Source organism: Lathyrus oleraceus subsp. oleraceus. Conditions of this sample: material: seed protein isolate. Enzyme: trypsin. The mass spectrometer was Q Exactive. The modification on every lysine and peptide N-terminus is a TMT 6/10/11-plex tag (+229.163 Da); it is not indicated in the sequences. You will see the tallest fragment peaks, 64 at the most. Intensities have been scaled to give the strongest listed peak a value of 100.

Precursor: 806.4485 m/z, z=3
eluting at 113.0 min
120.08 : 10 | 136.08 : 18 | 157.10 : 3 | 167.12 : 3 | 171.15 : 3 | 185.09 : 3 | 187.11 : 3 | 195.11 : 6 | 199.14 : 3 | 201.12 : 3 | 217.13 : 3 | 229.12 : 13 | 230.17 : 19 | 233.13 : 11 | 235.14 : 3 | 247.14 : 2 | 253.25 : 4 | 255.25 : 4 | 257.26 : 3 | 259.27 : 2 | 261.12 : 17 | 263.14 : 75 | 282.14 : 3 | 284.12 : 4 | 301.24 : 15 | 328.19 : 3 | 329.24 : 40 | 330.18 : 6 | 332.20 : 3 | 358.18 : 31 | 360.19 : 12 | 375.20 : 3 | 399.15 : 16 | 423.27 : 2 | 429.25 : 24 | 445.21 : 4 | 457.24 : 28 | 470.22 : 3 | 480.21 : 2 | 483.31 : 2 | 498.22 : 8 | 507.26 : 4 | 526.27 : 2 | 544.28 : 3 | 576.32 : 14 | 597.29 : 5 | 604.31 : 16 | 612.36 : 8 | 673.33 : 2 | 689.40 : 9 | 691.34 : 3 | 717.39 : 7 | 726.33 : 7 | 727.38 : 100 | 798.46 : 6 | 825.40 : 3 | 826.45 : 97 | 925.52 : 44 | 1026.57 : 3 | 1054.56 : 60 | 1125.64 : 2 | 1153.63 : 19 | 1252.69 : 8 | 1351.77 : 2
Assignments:
263.14 y2 +PF
329.24 b1 +V
483.31 b3 +PG
612.36 b4 +E
727.38 b5 +D
826.45 b6 +V
925.52 b7 +V
1054.56 b8 +E
1153.63 b9 +V
1252.69 b10 +V
1351.77 b11 +V
301.24 a1
798.46 a6
1026.57 a8
1125.64 a9
157.10 int. SP-CO
167.12 int. PP-CO
171.15 int. VV-CO
185.09 int. SP
187.11 int. VS
195.11 int. PP
199.14 int. VV
201.12 int. VE-CO
229.12 int. VE
233.13 int. PY-CO
247.14 int. VF
261.12 int. PY
282.14 int. SPP
284.12 int. PGE
328.19 int. VVE
358.18 int. PPY
360.19 int. PYV
399.15 int. PGED
445.21 int. SPPY
457.24 int. PPYV
498.22 int. PGEDV
507.26 int. PYVF
597.29 int. PGEDVV
604.31 int. PPYVF
717.39 int. PPYVFL
120.08 imm. F
136.08 imm. Y
230.17 cleaved tag
Leading candidate: VPGEDVVEVVVSPPYVFLPF
Certainty: secure, 99%
Cleavages seen: 11 of 19 | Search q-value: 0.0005 | Neutral mass: 2416.324 Da | Order not shown by the fragments: P2-G3, S12-L18, P19-F20